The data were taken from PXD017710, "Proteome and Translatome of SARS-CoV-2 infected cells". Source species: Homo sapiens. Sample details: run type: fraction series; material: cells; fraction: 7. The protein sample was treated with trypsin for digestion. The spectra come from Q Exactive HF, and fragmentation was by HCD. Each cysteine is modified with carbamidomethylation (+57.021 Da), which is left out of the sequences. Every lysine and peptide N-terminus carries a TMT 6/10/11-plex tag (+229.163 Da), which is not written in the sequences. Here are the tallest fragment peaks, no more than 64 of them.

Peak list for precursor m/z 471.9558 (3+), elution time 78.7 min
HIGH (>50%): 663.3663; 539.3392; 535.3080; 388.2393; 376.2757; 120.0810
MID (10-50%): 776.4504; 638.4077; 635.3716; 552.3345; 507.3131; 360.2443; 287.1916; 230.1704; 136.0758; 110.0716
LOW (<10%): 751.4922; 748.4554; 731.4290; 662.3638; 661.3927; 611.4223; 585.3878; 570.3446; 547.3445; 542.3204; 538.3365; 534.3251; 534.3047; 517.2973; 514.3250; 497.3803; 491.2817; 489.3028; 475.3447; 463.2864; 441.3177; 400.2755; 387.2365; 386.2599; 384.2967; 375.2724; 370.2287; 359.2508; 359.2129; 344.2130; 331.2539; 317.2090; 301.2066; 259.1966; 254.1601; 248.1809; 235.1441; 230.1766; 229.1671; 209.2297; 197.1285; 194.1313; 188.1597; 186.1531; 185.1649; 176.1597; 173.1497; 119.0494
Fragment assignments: 376.2757 (y1 +K); 539.3392 (y2 +Y); 638.4077 (y3 +V); 751.4922 (y4 +I); 287.1916 (b1 +G); 388.2393 (b2 +T); 535.3080 (b3 +F); 663.3663 (b4 +Q); 776.4504 (b5 +I); 359.2508 (y1-NH3); 370.2287 (b2-H2O); 517.2973 (b3-H2O); 259.1966 (a1); 360.2443 (a2); 507.3131 (a3); 635.3716 (a4); 748.4554 (a5); 120.0810 (F immonium); 136.0758 (Y immonium); 230.1704 (whole tag)
ID: GTFQIVYK
Confidence: very strong, 99%
Calculated mass: 1412.8433 Da
Share of listed intensity explained: 79%
Organism: Homo sapiens
Precursor neutral mass: 1412.846 Da